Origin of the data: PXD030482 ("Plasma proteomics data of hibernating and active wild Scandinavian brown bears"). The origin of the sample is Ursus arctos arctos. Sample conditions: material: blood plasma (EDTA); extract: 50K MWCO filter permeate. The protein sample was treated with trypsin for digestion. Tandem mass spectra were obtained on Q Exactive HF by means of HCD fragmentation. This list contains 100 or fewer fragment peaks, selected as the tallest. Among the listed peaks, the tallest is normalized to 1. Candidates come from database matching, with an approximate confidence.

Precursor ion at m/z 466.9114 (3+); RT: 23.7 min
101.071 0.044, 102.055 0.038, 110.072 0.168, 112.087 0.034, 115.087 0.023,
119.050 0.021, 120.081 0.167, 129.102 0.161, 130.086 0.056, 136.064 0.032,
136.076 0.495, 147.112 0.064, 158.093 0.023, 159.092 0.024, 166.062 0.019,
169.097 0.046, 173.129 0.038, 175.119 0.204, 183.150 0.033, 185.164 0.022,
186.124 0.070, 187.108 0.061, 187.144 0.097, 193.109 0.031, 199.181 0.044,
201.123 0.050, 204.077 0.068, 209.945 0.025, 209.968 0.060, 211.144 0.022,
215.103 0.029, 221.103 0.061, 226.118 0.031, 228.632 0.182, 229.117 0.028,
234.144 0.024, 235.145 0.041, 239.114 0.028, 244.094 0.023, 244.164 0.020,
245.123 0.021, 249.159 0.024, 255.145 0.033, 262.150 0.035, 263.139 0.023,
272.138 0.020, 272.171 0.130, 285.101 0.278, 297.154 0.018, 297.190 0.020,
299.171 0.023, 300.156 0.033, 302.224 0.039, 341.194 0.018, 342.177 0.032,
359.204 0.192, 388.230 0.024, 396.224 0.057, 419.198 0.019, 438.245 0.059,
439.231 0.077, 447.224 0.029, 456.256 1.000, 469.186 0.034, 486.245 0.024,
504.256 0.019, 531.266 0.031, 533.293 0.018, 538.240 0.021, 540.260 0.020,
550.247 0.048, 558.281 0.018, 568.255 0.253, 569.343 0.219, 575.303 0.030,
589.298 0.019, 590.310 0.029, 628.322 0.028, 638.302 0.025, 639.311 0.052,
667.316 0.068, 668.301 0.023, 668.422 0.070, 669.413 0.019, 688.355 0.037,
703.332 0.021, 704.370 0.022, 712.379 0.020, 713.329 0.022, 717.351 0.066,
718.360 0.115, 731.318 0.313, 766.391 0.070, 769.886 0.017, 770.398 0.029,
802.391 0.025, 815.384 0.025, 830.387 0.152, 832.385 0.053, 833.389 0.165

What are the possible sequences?
HM(ox)PSVYVLPPSR (0.98)

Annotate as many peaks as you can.
110.07 [immonium H]; 112.09 [immonium R-NH3]; 136.08 [immonium Y]; 158.09 [y1-NH3]; 169.10 [internal SV-H2O]; 175.12 [y1]; 183.15 [internal LP-CO]; 187.11 [internal SV]; 211.14 [internal LP]; 221.10 [b2-CH4SO]; 228.63 [y4 2+]; 235.15 [internal VY-CO]; 245.12 [y2-NH3]; 262.15 [y2]; 263.14 [internal VY]; 285.10 [b2]; 341.19 [y3-H2O]; 342.18 [y3-NH3]; 359.20 [y3]; 438.25 [y4-H2O]; 439.23 [y4-NH3]; 447.22 [internal PSVY]; 456.26 [y4]; 469.19 [b4]; 504.26 [b5-CH4SO]; 540.26 [a5]; 550.25 [b5-H2O]; 568.26 [b5]; 569.34 [y5]; 667.32 [b6-CH4SO]; 731.32 [b6]; 766.39 [b7-CH4SO]; 802.39 [a7]; 830.39 [b7]

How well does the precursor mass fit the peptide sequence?
Using the theoretical m/z of 466.9115, one obtains an error of -0.1 ppm.